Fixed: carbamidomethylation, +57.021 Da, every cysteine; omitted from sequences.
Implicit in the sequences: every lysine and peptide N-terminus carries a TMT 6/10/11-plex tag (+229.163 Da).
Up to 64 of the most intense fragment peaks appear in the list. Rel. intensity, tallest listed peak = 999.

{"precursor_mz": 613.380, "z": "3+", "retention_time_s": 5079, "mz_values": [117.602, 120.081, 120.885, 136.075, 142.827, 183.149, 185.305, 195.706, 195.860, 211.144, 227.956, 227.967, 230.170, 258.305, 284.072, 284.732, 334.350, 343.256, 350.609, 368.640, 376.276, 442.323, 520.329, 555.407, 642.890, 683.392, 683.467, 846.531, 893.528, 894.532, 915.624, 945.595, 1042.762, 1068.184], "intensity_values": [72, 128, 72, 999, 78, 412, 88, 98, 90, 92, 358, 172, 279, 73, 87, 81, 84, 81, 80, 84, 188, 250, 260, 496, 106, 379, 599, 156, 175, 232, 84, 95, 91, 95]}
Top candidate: LVLQYVPIYGSK
Posterior probability: 99%
Modified residues: only the fixed ones; Chemical formula: C83[13C]8H146N16[15N]2O21; Theoretical neutral mass: 1837.1119 Da; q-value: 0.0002; Neutral mass: 1837.118 Da; Residues the ladder does not order: P7-I8, G10-S11
What each peak is: {"136.075": "Y immonium", "183.149": "int. PI-CO", "211.144": "int. PI", "230.170": "tag ion", "343.256": "b1", "376.276": "y1", "442.323": "b2", "520.329": "y3", "555.407": "b3", "683.392": "y4", "683.467": "b4", "846.531": "b5", "893.528": "y6", "945.595": "b6"}

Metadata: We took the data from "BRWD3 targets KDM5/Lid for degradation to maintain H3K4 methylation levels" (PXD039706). Taxon: Drosophila melanogaster. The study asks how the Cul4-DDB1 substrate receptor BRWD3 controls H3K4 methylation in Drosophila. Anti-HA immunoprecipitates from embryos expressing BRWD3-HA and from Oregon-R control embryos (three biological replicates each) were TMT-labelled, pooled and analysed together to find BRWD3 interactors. Sample details: material: embryos; time: 18-24 h after egg laying; extract: anti-HA immunoprecipitation; mixed conditions: BRWD3-HA IP and Oregon-R control IP, 3 replicates each. For digestion, trypsin was used. Which instrument and fragmentation? Orbitrap Fusion and HCD.